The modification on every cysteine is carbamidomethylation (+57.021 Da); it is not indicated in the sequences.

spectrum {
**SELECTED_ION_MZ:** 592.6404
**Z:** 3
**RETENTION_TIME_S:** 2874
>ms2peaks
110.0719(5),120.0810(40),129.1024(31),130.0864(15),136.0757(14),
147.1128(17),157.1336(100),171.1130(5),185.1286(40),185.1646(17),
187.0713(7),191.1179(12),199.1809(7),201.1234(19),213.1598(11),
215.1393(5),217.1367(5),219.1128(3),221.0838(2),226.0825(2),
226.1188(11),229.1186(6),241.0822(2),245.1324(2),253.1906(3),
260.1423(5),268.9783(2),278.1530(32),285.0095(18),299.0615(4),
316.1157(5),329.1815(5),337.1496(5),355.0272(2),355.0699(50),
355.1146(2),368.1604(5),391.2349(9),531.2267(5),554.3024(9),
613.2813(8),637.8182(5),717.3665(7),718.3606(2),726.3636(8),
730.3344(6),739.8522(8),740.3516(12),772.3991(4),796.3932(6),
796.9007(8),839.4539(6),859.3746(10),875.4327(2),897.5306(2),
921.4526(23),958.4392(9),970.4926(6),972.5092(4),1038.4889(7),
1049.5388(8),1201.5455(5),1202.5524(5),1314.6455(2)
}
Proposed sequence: ALLGEENKGFYYIMK
P(correct): 99%
Theoretical neutral mass: 1774.8964 Da
Precursor error: +1.7 ppm
Explained intensity: 60%
Cleavages seen: 9 of 14
Source protein: Long-chain specific acyl-CoA dehydrogenase, mitochondrial (ACADL, P28330)
Position in protein: 272-286
Peak identities: y1 (147.1128) | y2 (278.1530) | y3 (391.2349) | y4 (554.3024) | y5 (717.3665) | y7 (921.4526) | y8 (1049.5388) | y12++ (739.8522) | y13++ (796.3932) | b2 (185.1286) | y1-H2O (129.1024) | y1-NH3 (130.0864) | y2-H2O (260.1423) | y10-H2O++ (637.8182) | a2 (157.1336) | internal LG (171.1130) | internal GE (187.0713) | internal IM-CO (217.1367) | internal IM (245.1324) | internal GEE (316.1157) | internal GFY (368.1604) | internal GFYY (531.2267) | immonium F (120.0810) | immonium Y (136.0757) | y12++ isotope (740.3516) | y13++ isotope (796.9007)

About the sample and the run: Species: Homo sapiens. How were the ions fragmented? By HCD.